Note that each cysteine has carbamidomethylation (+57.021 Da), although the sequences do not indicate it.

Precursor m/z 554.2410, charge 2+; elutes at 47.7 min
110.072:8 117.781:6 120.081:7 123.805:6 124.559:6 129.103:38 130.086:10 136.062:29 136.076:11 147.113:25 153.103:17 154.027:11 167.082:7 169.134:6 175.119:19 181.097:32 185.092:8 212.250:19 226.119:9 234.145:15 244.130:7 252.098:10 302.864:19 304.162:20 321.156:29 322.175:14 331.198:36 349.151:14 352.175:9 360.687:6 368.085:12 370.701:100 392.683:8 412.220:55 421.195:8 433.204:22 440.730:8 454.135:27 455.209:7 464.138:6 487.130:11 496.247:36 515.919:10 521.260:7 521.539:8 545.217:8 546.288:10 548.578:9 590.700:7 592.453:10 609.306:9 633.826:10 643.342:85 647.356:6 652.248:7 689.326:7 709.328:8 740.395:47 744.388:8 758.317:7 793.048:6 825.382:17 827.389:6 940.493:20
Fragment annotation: y1+ +R (175.119), y2+ +E (304.162), y3+ +E (433.204), y4+ +I (546.288), y5+ +P (643.342), y5++ (322.175), y6+ +P (740.395), y6++ (370.701), b3+ +EGT(+79.97) (368.085), y7-H3PO4++ (412.220), y8-H3PO4++ (440.730)
Candidates:
1) EGT(+79.97)PPIEER (99%)
Taxon: Homo sapiens

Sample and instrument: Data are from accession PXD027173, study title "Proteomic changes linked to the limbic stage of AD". The sample material stems from Homo sapiens. Experimental condition: material: brain tissue, entorhinal cortex; clinical group: Alzheimer's disease (Braak stage III-IV); extract: Fe(III)-IMAC phosphopeptide enrichment. The sample was digested using trypsin. Instrument = Q Exactive HF; fragmentation = HCD.